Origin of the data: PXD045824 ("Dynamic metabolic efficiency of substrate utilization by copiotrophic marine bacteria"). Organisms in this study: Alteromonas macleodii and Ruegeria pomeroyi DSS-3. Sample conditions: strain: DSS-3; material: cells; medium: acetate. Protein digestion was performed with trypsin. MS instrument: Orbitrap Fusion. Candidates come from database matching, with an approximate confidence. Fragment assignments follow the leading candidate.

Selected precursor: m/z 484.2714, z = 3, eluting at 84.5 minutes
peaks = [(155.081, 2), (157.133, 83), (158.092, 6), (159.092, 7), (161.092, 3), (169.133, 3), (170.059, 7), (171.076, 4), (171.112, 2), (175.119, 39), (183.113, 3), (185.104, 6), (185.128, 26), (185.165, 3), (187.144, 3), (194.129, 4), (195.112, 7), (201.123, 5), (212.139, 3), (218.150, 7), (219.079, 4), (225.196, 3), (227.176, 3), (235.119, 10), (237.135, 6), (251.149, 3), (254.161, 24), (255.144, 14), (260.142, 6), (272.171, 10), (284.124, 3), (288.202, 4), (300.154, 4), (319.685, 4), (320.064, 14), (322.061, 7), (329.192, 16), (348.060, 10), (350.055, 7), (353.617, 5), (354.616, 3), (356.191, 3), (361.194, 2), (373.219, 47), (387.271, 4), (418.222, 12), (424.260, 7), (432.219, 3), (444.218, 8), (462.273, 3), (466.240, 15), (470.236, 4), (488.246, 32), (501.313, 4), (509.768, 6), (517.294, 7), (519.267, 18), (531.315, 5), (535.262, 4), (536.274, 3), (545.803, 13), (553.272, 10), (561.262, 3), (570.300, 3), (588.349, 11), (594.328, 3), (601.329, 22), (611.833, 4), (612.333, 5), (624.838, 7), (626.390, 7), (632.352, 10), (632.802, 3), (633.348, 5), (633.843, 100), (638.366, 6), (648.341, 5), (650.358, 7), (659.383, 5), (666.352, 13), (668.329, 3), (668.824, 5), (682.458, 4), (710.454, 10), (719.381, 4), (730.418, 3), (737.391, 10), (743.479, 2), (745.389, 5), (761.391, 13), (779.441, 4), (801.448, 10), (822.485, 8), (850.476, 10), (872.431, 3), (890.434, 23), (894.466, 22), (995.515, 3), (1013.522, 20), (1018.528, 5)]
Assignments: y1 +R (175.119) | y2 +P (272.171) | y3 +T (373.219) | y4 +D (488.246) | y5 +L (601.329) | y7 +SL (801.448) | y9 +PD (1013.522) | y11²⁺ +PR (633.843) | b2 +AL (185.128) | b6 (650.358) | b7 +S (737.391) | b8 +L (850.476) | y1-NH3 (158.092) | y2-H2O (254.161) | y2-NH3 (255.144) | y3-NH3 (356.191) | y4-H2O (470.236) | y9-H2O (995.515) | y11-H2O²⁺ (624.838) | b6-H2O (632.352) | b7-H2O (719.381) | a2 (157.133) | a8 (822.485) | SL-H2O internal (183.113) | SL internal (201.123) | LL internal (227.176) | PRPD internal (466.240) | PRPDS internal (553.272) | PRPDSL internal (666.352)
ID: ALPRPDSLLDTPR (confidence 0.99)
Modifications: none
Elemental formula: C63H107N19O20
Precursor error: -1.1 ppm
Bond coverage: 9 of 12
Protein: Exodeoxyribonuclease 7 large subunit (xseA, Q5LTR9)
Location: 301-313
Organism: Ruegeria pomeroyi